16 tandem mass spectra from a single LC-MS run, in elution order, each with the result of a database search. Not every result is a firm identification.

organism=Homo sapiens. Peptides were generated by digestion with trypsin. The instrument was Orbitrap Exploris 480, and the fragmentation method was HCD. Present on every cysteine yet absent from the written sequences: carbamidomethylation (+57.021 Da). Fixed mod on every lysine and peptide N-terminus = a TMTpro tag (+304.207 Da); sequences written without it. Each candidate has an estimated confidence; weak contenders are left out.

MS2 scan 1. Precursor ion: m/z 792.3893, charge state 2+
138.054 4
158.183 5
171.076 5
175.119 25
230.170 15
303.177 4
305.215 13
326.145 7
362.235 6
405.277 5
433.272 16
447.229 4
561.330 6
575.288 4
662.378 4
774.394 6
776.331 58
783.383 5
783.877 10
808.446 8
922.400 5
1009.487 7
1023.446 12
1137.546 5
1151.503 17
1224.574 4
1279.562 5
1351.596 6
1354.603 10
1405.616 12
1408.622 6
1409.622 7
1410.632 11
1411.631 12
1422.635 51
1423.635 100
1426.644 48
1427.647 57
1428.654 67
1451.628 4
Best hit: QQTEW(diox)QSGQR
Assignment confidence: highly likely, 90%
Intensity explained: 32%
Assigned peaks: {"y6-NH3": 776.33, "y1": 175.12, "y9": 1151.50, "b1": 433.27, "whole tag": 305.22, "y8": 1023.45, "parent-NH3^2+": 783.88, "b5": 1009.49, "b2": 561.33, "b4-NH3": 774.39, "parent-H2O^2+": 783.38, "b6": 1137.55, "y7": 922.40, "a1": 405.28, "y5": 575.29, "y4": 447.23, "b7": 1224.57, "b3": 662.38, "y2": 303.18}

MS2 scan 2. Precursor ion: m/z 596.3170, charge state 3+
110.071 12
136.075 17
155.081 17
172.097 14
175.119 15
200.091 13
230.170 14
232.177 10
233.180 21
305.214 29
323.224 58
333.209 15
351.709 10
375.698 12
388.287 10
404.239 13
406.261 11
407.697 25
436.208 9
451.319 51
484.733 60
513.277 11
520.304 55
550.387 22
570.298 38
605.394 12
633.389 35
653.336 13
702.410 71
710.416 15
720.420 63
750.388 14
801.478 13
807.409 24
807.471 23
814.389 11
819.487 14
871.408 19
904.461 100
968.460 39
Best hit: TGGISVPGPM(ox)GPSGPR
Assignment confidence: more likely than not, 65%
Also possible: TGGISVPGP(ox)MGPSGPR (less likely, 35%)
Assigned peaks (top candidate): {"y10-CH4SO": 904.46, "b5-H2O": 702.41, "b5": 720.42, "y10^2+": 484.73, "b3": 520.30, "y10": 968.46, "y6": 570.30, "b4": 633.39, "whole tag": 305.21, "y8^2+": 407.70, "y9-CH4SO": 807.41, "y9": 871.41, "internal-PG": 155.08, "y1": 175.12, "y8-CH4SO": 750.39, "b6": 819.49, "b6-H2O": 801.48, "y7-CH4SO": 653.34, "a4": 605.39, "y8-CH4SO^2+": 375.70, "b1": 406.26, "y8": 814.39, "y5": 513.28, "y9^2+": 436.21}

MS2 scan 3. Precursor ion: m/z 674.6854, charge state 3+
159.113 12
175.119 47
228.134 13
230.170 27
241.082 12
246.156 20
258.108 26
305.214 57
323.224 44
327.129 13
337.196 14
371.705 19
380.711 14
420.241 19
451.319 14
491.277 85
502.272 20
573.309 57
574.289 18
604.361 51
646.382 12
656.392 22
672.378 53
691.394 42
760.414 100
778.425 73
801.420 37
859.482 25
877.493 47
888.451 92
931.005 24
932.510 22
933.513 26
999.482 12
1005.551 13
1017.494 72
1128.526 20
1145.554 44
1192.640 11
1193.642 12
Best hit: DALSSVQESQ(deam)VAQQAR
Assignment confidence: almost certain, 99%
Intensity explained: 77%
Assigned peaks: {"b5-H2O": 760.41, "y8": 888.45, "b2": 491.28, "b5": 778.43, "y9": 1017.49, "whole tag": 305.21, "y5": 573.31, "y6": 672.38, "b3": 604.36, "y1": 175.12, "b6": 877.49, "y10": 1145.55, "b4": 691.39, "y7": 801.42, "internal-QE": 258.11, "b6-H2O": 859.48, "y2": 246.16, "y10-NH3": 1128.53, "y4": 502.27, "b1": 420.24, "b7": 1005.55, "internal-VQ": 228.13, "y9-H2O": 999.48}

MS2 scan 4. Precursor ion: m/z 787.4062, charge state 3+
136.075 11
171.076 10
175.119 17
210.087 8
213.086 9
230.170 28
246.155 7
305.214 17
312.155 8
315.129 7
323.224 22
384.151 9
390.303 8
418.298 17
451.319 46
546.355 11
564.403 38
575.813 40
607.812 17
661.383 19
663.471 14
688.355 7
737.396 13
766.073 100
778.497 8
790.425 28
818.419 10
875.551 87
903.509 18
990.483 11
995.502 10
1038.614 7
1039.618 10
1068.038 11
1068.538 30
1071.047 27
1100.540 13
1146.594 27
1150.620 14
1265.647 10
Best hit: LQDEIQN(deam)M(ox)KEEMAR
Assignment confidence: about even, 50%
Also possible: LQDEIQN(deam)MKEEM(ox)AR (about even, 40%); LQDEIQ(deam)NMKEEM(ox)AR (less likely, 5%)
Assigned peaks (top candidate): {"parent-CH4SO^3+": 766.07, "y7-CH4SO^2+": 575.81, "b4": 790.43, "b7": 1146.59, "b3": 661.38, "b5": 903.51, "y1": 175.12, "b1": 418.30, "y7^2+": 607.81, "whole tag": 305.21, "y7-CH4SO": 1150.62, "b2": 546.36, "y8-CH4SO": 1265.65, "a1": 390.30, "y2": 246.16}

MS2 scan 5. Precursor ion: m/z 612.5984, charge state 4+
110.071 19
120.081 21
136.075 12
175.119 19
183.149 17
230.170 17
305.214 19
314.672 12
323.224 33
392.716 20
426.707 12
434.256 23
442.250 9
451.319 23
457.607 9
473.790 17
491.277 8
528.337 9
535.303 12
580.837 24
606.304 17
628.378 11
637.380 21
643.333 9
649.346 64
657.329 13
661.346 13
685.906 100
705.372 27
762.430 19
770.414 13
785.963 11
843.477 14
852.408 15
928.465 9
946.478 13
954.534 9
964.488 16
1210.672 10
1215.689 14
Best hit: ETNLDSLPLVD(me)THSKR
Assignment confidence: more likely than not, 80%
Assigned peaks: {"y9^2+": 685.91, "b3": 649.35, "y7^2+": 580.84, "b1": 434.26, "y8^2+": 637.38, "y1": 175.12, "imm(H)": 110.07, "whole tag": 305.21, "b4": 762.43, "b6": 964.49, "y12^2+": 843.48, "b6-H2O": 946.48, "b2": 535.30, "y11^2+": 785.96, "y8-H2O^2+": 628.38, "y9^3+": 457.61}

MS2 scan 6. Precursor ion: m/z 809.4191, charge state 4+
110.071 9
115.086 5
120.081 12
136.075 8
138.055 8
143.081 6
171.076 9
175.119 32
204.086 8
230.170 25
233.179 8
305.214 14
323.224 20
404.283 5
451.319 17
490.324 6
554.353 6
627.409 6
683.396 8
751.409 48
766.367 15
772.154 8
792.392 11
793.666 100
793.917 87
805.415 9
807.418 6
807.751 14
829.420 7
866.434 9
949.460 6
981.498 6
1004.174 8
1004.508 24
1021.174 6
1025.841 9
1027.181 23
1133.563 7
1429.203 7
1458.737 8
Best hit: EKLQEEM(ox)LQREEAEN(deam)TLQSFR with an M+1 precursor
Assignment confidence: more likely than not, 70%
Assigned peaks: {"y6": 751.41, "y1": 175.12, "whole tag": 305.21, "imm(F)": 120.08, "y7": 866.43, "b6^2+": 683.40, "b3^2+": 490.32, "b4^2+": 554.35}

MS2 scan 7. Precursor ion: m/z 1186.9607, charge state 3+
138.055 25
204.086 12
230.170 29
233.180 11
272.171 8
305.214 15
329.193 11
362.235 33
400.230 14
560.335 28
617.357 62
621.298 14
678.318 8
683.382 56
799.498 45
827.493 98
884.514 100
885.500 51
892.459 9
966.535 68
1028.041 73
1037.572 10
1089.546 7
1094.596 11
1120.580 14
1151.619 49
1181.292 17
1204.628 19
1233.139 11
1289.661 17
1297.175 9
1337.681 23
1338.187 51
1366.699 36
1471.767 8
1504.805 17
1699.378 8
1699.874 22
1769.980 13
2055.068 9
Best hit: GPTGPIGPP(ox)GPAGQP(ox)GDKGEGGAP(ox)GLP(ox)GIAGPR
Assignment confidence: more likely than not, 70%
Assigned peaks: {"b7": 884.51, "b6": 827.49, "y19^2+": 1028.04, "y10": 966.54, "b4": 617.36, "y7": 683.38, "y26^2+": 1338.19, "y16^2+": 885.50, "a6": 799.50, "y27^2+": 1366.70, "b1": 362.24, "b3": 560.34, "y15": 1337.68, "b20^2+": 1204.63, "y25^2+": 1289.66, "b14": 1504.81, "parent-NH3^3+": 1181.29, "whole tag": 305.21, "y4": 400.23, "y21^2+": 1120.58, "y16": 1769.98, "y3": 329.19, "b21^2+": 1233.14, "y11": 1037.57, "b23^2+": 1297.18, "y19": 2055.07, "y29^2+": 1471.77, "y2": 272.17}

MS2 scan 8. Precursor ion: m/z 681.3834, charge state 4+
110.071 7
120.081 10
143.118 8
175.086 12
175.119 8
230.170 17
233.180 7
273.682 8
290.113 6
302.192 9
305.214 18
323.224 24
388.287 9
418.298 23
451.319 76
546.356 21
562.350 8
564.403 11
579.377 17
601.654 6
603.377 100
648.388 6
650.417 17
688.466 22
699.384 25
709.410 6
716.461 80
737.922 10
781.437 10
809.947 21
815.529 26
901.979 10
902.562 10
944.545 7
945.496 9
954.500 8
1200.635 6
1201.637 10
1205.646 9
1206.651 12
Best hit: QIGIDPPRGVLMYGPPGCGK with an M+2 precursor
Assignment confidence: about even, 50%
Also possible: LANIVERYSSFPLDAILNARR (less likely, 25%)
Assigned peaks (top candidate): {"b3": 603.38, "b4": 716.46, "y1": 451.32, "a4": 688.47, "b2": 546.36, "whole tag": 305.21, "y15^2+": 945.50}

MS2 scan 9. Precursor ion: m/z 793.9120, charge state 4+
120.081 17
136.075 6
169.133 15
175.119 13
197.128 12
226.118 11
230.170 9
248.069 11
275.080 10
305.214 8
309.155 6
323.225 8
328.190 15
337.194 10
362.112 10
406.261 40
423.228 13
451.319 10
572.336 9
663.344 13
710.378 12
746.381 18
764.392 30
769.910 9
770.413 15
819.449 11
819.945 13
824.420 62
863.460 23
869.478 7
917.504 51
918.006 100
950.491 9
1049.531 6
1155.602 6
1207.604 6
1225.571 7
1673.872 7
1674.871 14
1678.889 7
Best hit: TPCTVSCNIP(ox)VVSGKECEEIIR
Assignment confidence: less likely, 30%
Assigned peaks: {"b1": 406.26, "b4": 764.39, "b5": 863.46, "b4-H2O": 746.38, "b3": 663.34, "y1": 175.12, "y9-H2O^2+": 710.38, "internal-SCN": 362.11, "b6": 950.49, "whole tag": 305.21}

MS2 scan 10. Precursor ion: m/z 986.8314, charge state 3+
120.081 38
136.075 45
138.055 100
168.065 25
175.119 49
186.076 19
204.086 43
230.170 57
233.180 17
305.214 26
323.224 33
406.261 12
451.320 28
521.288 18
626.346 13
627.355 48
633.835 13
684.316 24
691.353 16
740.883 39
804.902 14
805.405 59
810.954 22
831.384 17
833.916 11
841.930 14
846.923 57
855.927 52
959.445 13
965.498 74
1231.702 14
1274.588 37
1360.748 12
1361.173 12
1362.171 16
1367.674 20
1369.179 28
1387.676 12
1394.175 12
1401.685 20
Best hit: TDM(diox)FQTVDLFEGKDM(ox)AAVQR
Assignment confidence: about even, 40%
Assigned peaks: {"parent-CH4SO^3+": 965.50, "y1": 175.12, "y6-CH4SO": 627.36, "imm(F)": 120.08, "b8": 1274.59, "whole tag": 305.21, "b3": 684.32, "b2": 521.29, "b4": 831.38, "y6": 691.35, "y9-CH4SO": 1231.70, "b5": 959.45, "b9": 1387.68, "y10-CH4SO": 1360.75, "b1": 406.26}

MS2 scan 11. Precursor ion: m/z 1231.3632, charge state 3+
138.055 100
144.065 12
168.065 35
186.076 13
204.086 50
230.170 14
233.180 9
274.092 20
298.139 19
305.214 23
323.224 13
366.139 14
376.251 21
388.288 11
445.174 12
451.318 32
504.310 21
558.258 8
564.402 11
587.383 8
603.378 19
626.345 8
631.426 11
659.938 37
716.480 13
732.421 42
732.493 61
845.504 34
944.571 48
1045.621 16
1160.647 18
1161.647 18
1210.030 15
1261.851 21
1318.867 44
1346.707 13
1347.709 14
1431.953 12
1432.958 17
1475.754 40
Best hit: AQVEIVTDGEEPAEM(ox)IQVLGPKPALK with an M+1 precursor
Assignment confidence: more likely than not, 70%
Also possible: AQVEIVTDGEEP(ox)AEMIQVLGPKPALK with an M+1 precursor (less likely, 30%)
Assigned peaks (top candidate): {"y4": 732.49, "b6": 944.57, "y7": 1318.87, "b4": 732.42, "b11": 1475.75, "y7^2+": 659.94, "b5": 845.50, "y1": 451.32, "whole tag": 305.21, "y6": 1261.85, "b2": 504.31, "b1": 376.25, "b3": 603.38, "internal-EPA": 298.14, "b8 isotope": 1161.65, "b8": 1160.65, "y8 isotope": 1432.96, "b7": 1045.62, "b10 isotope": 1347.71, "b10": 1346.71, "y8^2+": 716.48, "internal-PAEM(ox)": 445.17, "y8": 1431.95, "y2": 564.40, "y6^2+": 631.43, "internal-GPK": 587.38, "internal-PAEM(ox)I": 558.26}

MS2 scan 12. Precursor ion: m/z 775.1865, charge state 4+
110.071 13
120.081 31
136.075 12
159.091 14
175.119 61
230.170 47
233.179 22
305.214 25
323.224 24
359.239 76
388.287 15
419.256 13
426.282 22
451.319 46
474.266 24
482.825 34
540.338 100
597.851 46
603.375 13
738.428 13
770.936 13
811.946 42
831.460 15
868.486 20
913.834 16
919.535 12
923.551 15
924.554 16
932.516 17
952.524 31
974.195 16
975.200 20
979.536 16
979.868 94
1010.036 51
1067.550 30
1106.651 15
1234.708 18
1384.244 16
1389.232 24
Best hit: NKLN(deam)DLEDALQQAKEDLAR
Assignment confidence: almost certain, 99%
Intensity explained: 59%
Assigned peaks: {"b4^2+": 540.34, "y3": 359.24, "y1": 175.12, "y15^2+": 1010.04, "b5^2+": 597.85, "b9^2+": 811.95, "b3^2+": 482.83, "y14^2+": 952.52, "y16^2+": 1067.55, "whole tag": 305.21, "y4": 474.27, "b2^2+": 426.28, "b10^2+": 868.49, "y8": 1234.71, "b11^2+": 932.52, "b16^3+": 913.83, "y12^2+": 831.46, "y7": 1106.65, "parent-NH3^4+": 770.94, "b1": 419.26, "y10^2+": 738.43}

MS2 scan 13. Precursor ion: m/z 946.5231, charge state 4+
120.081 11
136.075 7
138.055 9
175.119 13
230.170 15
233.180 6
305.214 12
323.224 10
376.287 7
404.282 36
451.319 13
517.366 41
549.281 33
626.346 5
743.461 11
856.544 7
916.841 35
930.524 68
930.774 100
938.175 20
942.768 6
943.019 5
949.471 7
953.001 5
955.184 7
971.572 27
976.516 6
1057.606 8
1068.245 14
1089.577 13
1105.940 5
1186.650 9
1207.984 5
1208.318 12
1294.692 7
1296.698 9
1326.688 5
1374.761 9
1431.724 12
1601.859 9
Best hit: VIPELN(deam)GKLTGM(ox)AFRVPTANVSVVDLTCR
Assignment confidence: highly likely, 90%
Intensity explained: 67%
Assigned peaks: {"parent-CH4SO^4+ isotope": 930.77, "parent-CH4SO^4+": 930.52, "b2": 517.37, "b1": 404.28, "y4": 549.28, "b6": 971.57, "y23^3+": 938.18, "y1": 175.12, "y27^3+": 1089.58, "y13": 1431.72, "whole tag": 305.21, "imm(F)": 120.08, "b4": 743.46, "a1": 376.29, "b5": 856.54, "y8": 949.47, "y24^3+": 976.52, "y17^2+": 953.00}

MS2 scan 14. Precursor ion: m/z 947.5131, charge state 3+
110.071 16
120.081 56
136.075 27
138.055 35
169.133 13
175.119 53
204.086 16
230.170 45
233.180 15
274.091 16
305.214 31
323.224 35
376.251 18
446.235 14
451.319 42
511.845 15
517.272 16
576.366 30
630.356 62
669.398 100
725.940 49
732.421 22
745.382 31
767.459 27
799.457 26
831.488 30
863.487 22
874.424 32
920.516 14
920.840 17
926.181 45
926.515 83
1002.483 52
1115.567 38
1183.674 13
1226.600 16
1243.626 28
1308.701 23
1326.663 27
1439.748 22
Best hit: AKSLE(me)ADLM(ox)QLQEDLAAAER
Assignment confidence: about even, 55%
Assigned peaks: {"b7^2+": 669.40, "parent-CH4SO^3+ isotope": 926.52, "y6": 630.36, "y1": 175.12, "y9": 1002.48, "b8^2+": 725.94, "parent-CH4SO^3+": 926.18, "y10": 1115.57, "y8": 874.42, "whole tag": 305.21, "y7": 745.38, "b5^2+": 576.37, "y11": 1243.63, "y12-CH4SO": 1326.66, "b9^2+": 799.46, "y13-CH4SO": 1439.75, "b10^2+": 863.49, "b1": 376.25, "y5": 517.27, "y11-NH3": 1226.60, "y4": 446.24}

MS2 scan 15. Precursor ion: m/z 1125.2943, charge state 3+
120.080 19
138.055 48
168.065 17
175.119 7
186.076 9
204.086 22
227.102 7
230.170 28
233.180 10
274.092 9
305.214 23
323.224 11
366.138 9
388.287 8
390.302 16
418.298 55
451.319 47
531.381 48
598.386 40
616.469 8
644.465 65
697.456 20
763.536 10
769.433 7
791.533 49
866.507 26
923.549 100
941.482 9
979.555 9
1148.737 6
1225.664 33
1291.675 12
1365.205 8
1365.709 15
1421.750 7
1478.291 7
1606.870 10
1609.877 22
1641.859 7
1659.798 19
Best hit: LLLFPFLSPQRDPEIYTDPEVFK with an M+1 precursor
Assignment confidence: almost certain, 99%
Intensity explained: 72%
Assigned peaks: {"y5": 923.55, "b3": 644.47, "b1": 418.30, "b4": 791.53, "b2": 531.38, "y1": 451.32, "y2": 598.39, "b18^2+": 1225.66, "b12^2+": 866.51, "whole tag": 305.21, "y3": 697.46, "imm(F)": 120.08, "a1": 390.30, "y20^2+ isotope": 1365.71, "y19^2+": 1291.68, "a4": 763.54, "b14^2+": 979.56, "a3": 616.47, "y20^2+": 1365.21, "y21^2+": 1421.75, "y11": 1641.86, "y22^2+": 1478.29, "internal-PE": 227.10, "b7": 1148.74}

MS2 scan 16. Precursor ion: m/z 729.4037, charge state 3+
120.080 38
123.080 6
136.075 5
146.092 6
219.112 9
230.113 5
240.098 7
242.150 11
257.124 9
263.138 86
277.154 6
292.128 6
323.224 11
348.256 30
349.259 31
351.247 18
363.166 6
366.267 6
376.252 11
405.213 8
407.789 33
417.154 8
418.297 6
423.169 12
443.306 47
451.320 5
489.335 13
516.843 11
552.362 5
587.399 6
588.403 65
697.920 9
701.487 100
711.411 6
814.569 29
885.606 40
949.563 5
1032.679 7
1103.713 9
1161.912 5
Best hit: ALVLIAFAQYLQQCPF
Assignment confidence: almost certain, 99%
Intensity explained: 69%
Assigned peaks: {"b4": 701.49, "y2": 263.14, "b3": 588.40, "b6": 885.61, "imm(F)": 120.08, "a1": 348.26, "b5": 814.57, "b2": 489.34, "y3": 423.17, "internal-LQ": 242.15, "b1": 376.25, "b8": 1103.71, "internal-QQ": 257.12, "internal-AF": 219.11, "internal-QQC": 417.15, "internal-QYL": 405.21, "b7": 1032.68, "internal-YL": 277.15, "internal-AQY": 363.17, "internal-QY": 292.13, "imm(Y)": 136.08}